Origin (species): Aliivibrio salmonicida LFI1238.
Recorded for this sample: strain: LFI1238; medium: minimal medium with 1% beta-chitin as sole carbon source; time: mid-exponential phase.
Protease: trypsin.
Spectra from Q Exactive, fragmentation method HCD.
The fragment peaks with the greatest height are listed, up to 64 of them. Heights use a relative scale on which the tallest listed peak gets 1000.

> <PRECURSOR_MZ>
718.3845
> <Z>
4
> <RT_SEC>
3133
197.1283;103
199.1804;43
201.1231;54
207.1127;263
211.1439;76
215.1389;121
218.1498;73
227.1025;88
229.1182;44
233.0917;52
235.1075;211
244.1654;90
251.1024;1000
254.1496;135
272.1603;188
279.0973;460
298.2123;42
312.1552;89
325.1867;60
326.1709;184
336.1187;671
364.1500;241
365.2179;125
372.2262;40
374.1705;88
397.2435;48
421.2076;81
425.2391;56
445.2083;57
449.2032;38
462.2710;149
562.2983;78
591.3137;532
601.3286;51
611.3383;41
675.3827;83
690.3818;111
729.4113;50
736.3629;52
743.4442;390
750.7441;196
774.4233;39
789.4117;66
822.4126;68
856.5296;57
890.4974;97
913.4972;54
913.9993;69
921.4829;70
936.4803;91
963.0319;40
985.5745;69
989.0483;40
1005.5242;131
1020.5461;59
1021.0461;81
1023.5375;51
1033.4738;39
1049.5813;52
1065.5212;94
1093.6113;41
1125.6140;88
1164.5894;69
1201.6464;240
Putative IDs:
1) DYGITAPIDVHLM[+15.9949]VKPVDSIVPEFAK - 99%
Explained intensity: 70% | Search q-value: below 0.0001 | From protein: Ribulose-phosphate 3-epimerase (rpe, B6EM47) | Organism: Aliivibrio salmonicida | Precursor neutral mass: 2869.509 Da
Explained peaks:
ion	m/z
internal PV	197.13
y2-NH3	201.12
internal PI	211.14
internal IT	215.14
y2	218.15
internal PE	227.10
internal ID	229.12
a2	251.10
internal GIT-H2O	254.15
internal GIT	272.16
b2	279.10
internal PVD	312.16
internal PID	326.17
b3	336.12
y3	365.22
internal PEF	374.17
internal SIVP	397.24
a4	421.21
internal PIDV	425.24
internal PEFA	445.21
b4	449.20
internal PIDVH	562.30
y5	591.31
y11++	601.33
internal PVDSIV	611.34
internal PIDVHL	675.38
y6	690.38
y20+++	750.74
y21+++	774.42
y8	890.50
y16++	913.50
y16++ isotope	914.00
y17++	963.03
y9	1005.52
y18++	1020.55
y18++ isotope	1021.05
y20-CH4SO++	1093.61
y20++	1125.61
y11	1201.65